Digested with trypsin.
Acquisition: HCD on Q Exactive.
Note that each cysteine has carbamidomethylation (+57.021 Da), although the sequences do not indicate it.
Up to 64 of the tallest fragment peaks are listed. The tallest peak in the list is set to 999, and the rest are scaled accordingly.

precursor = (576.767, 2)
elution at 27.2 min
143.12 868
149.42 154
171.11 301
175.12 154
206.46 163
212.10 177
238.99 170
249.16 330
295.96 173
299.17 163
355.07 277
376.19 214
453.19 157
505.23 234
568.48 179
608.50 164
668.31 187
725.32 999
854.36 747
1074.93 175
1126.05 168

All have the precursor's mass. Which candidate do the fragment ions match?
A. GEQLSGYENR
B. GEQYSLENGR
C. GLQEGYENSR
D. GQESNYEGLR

Choice C (GLQEGYENSR).

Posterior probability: 99%
Fragment ions:
- 143.12: a2
- 171.11: b2
- 175.12: y1
- 299.17: b3
- 376.19: y3
- 505.23: y4
- 668.31: y5
- 725.32: y6
- 854.36: y7